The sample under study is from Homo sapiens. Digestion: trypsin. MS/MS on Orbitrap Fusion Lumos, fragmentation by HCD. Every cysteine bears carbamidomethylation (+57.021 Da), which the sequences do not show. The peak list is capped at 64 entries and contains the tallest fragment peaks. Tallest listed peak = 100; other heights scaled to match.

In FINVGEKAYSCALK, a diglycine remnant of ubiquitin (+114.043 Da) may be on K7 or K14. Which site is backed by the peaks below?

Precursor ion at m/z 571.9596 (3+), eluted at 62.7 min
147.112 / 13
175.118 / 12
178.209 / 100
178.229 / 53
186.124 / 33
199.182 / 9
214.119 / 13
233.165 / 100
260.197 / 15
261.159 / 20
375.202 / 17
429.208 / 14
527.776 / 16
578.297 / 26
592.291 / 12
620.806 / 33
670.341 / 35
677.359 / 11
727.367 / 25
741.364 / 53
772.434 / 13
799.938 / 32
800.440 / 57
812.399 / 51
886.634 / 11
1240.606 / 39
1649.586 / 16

The site is K7, and the peptide is written FINVGEK[+114.0429]AYSCALK. Looking at y5 at 578.297, y6 at 741.364 and y7 at 812.399, the match is with K7, not with K14.

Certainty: confident
Assigned peaks:
mz,ion
233.165,a2
741.364,y6
812.399,y7
1240.606,y10
670.341,y11(2+)
186.124,int(NV-CO)
620.806,y10(2+)
578.297,y5
727.367,y12(2+)
261.159,b2
375.202,b3
527.776,y8(2+)
260.197,y2
429.208,int(GEK[+114.0429])
214.119,int(NV)
147.112,y1
592.291,y9(2+)